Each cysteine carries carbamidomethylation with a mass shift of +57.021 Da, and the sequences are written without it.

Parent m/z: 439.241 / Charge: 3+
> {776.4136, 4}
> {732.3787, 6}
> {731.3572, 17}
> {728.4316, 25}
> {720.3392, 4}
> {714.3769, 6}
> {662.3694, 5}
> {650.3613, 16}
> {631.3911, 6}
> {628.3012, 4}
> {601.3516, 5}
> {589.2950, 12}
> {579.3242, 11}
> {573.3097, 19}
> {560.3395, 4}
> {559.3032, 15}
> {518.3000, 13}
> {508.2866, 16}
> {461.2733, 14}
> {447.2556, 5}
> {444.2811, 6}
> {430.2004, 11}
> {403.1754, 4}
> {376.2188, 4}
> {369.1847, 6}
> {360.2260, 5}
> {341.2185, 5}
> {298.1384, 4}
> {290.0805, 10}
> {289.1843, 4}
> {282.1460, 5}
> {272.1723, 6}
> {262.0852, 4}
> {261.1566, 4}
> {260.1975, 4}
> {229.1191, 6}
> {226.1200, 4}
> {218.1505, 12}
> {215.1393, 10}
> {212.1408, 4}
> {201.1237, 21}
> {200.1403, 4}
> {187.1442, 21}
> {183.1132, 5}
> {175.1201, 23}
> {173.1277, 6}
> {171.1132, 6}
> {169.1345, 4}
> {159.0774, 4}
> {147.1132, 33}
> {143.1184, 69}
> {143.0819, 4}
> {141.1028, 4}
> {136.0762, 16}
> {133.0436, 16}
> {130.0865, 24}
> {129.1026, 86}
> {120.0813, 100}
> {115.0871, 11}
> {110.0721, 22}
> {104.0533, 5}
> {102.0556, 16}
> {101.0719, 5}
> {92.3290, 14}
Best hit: GLCEKPLASAAAK
Match confidence: 99%
Competing matches: nothing close
Chemical formula: C56H98N16O18S; Explained intensity: 42%; Cleavages seen: 8 of 12; Precursor neutral mass: 1314.701 Da; Stretches of unproven order: G1-L2, C3-K5, P6-L7
Peak assignments:
129.1026,y1-H2O
143.1184,a2
147.1132,y1
728.4316,y8
130.0865,y1-NH3
201.1237,y2-NH3
573.3097,y11^2
102.0556,immonium E
133.0436,immonium C(cam)
518.3000,y6
218.1505,y2
171.1132,b2
360.2260,y4
447.2556,y5
200.1403,y2-H2O
289.1843,y3

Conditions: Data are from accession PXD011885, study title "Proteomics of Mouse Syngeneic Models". Derived from Mus musculus. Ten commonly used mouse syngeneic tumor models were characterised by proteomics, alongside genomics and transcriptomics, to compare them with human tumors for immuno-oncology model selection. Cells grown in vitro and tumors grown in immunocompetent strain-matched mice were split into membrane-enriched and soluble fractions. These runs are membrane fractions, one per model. Experimental condition: strain: A20; tumor type: B cell lymphoma; extract: membrane-enriched fraction. The digestion used trypsin. Acquisition details: instrument Q Exactive, fragmentation HCD.